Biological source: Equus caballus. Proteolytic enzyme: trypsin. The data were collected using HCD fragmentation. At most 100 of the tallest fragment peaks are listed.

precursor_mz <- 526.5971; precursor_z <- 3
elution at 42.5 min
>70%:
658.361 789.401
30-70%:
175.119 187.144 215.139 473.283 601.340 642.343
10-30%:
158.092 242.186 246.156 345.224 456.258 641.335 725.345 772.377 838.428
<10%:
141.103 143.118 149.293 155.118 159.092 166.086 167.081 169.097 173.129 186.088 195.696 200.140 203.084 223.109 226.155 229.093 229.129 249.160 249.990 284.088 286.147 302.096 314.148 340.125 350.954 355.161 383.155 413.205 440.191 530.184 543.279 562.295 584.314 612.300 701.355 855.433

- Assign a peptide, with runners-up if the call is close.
  LKEGDVM(+15.99)MGQQVAR, firm, 98%

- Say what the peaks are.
  175.119 y1, 246.156 y2, 345.224 y3, 473.283 y4, 601.340 y5, 658.361 y6, 789.401 y7, 242.186 b2, 543.279 b5, 642.343 b6, 158.092 y1-17, 229.129 y2-17, 456.258 y4-17, 584.314 y5-17, 641.335 y6-17, 772.377 y7-17, 186.088 internal-GQ, 284.088 internal-EGD-18, 302.096 internal-EGD, 314.148 internal-GQQ

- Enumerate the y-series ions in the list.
  y1, y2, y3, y4, y5, y6 and y7.

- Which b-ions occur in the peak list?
  b2, b5 and b6.

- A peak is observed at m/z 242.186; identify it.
  Ion: b2. m/z: 242.186. Corresponds to the first 2 residues (LK), charge 1+.

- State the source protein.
  Prostaglandin reductase 1 (PTGR1, A0A9L0S2F1), residues 57 to 70.